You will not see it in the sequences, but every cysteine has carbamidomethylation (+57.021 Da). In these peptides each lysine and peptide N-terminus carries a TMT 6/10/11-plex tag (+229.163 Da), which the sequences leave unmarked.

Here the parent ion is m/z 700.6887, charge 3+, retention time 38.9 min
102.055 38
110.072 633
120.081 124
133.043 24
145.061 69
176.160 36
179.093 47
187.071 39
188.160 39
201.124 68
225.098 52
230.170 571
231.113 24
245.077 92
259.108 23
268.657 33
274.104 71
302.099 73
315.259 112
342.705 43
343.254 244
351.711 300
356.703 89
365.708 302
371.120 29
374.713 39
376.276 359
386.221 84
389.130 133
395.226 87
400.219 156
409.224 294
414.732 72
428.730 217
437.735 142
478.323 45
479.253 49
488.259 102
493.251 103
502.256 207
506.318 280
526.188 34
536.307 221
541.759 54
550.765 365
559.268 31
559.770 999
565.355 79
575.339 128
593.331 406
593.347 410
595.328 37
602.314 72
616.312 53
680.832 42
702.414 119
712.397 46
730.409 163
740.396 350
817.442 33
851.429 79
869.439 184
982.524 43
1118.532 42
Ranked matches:
1. IYSHSGEDIEFGCK (almost certain)
Calculated mass: 2099.0399 Da
Mass error: +2.1 ppm
Bonds covered: 13 of 13
Protein: Complement factor H (Cfh, P06909)
Residues: 1194-1207
Protein's organism: Mus musculus
Assigned peaks:
376.276	y1
536.307	y2
268.657	y2++
593.331	y3
740.396	y4
869.439	y5
982.524	y6
343.254	b1
506.318	b2
593.347	b3
730.409	b4
365.708	b4++
817.442	b5
409.224	b5++
437.735	b6++
502.256	b7++
1118.532	b8
559.770	b8++
616.312	b9++
680.832	b10++
851.429	y5-H2O
575.339	b3-H2O
712.397	b4-H2O
356.703	b4-H2O++
400.219	b5-H2O++
428.730	b6-H2O++
493.251	b7-H2O++
550.765	b8-H2O++
315.259	a1
478.323	a2
565.355	a3
702.414	a4
145.061	int. SG
187.071	int. GE
225.098	int. SH
245.077	int. ED
274.104	int. SGE
302.099	int. GED
389.130	int. SGED
102.055	imm. E
110.072	imm. H
120.081	imm. F
133.043	imm. C(cam)
230.170	cleaved tag

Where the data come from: Organism of origin: Mus musculus. Sample details: strain: C57BL/6 background; material: tibialis anterior muscle; health: mixed: healthy and Duchenne muscular dystrophy models; time: 16 weeks of age; multiplexed genotypes: wild type, mdx, mdx52 (3 mice each); fraction: IEF fraction 65. Cleavage enzyme: trypsin. Instrument: Q Exactive; fragmentation: HCD.